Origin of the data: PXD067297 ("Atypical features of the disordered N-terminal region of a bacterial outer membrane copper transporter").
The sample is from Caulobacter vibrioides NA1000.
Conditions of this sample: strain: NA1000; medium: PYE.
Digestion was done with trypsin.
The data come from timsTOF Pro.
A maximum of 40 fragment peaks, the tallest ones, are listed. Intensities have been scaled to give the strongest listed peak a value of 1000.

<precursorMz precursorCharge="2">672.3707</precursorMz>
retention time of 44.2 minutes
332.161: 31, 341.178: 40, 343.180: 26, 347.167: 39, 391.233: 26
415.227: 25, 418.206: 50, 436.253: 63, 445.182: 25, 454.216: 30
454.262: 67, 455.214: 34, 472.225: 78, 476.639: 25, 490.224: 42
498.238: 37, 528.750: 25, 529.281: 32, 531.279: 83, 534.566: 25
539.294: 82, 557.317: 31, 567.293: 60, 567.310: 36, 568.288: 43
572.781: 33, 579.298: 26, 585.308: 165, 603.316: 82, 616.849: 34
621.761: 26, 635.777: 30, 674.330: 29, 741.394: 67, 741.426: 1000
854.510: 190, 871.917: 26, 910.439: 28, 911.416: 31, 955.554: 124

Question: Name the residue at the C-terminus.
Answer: R = arginine.

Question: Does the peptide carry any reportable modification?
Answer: Yes, as follows: deamidation on N11.

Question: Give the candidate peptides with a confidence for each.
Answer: LGSMTIPIIAN(deam)GR
Est. probability: 95%
Could also be: nothing close

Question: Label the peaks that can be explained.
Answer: y3 (347.167) | y4 (418.206) | y7 (741.426) | y8 (854.510) | y9 (955.554) | b6 (603.316) | b5-H2O (472.225) | b6-H2O (585.308) | internal-PIIAN(deam)G (567.310)

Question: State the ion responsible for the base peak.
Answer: The identity of the m/z 741.426 peak is y7: the last 7 residues (PIIANGR), charge 1+.

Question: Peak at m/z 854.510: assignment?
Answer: Ion: y8. m/z: 854.510. Corresponds to the last 8 residues (IPIIANGR), charge 1+.